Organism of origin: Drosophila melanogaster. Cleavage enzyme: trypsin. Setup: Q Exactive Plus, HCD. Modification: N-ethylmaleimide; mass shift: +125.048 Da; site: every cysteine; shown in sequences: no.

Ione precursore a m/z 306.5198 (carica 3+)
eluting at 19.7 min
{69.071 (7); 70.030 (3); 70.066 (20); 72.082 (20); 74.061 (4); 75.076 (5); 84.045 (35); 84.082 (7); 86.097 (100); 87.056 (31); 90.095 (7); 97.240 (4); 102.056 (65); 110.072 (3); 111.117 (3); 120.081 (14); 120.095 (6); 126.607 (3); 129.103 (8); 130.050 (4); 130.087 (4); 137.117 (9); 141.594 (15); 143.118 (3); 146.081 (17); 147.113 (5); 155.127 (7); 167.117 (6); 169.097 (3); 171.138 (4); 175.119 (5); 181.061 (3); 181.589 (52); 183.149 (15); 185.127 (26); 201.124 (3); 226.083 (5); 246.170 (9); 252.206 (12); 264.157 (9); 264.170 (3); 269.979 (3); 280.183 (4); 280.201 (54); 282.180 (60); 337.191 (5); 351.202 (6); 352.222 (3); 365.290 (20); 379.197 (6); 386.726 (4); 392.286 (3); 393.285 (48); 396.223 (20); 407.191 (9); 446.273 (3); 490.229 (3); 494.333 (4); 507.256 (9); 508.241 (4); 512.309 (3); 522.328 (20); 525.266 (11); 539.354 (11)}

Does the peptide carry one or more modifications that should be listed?
Yes, the following: a heavy SILAC label on R1 and a heavy SILAC label on R7.

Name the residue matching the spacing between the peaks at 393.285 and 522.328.
They sit 129.043 apart, and that matches glutamate (E) (residue mass 129.043).

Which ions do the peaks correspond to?
70.066 → imm. P
84.045 → imm. E-H2O
86.097 → imm. L/I
87.056 → imm. N
102.056 → imm. E
141.594 → y2^2
167.117 → y1-H2O
185.127 → y1
252.206 → a2
264.170 → y2-H2O
280.201 → b2
282.180 → y2
365.290 → a3
379.197 → y3-NH3
393.285 → b3
396.223 → y3
494.333 → a4
507.256 → y4-H2O
508.241 → y4-NH3
522.328 → b4
525.266 → y4

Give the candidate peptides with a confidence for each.
R[+10.0083]LIENPR[+10.0083] - very strong

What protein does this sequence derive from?
T-complex protein 1 subunit gamma (CCT3, P48605), residues 233 to 239.

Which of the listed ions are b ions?
b2, b3 and b4.

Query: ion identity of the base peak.
The ion imm. L/I gives the peak at m/z 86.097; it corresponds to the immonium ion of leucine or isoleucine.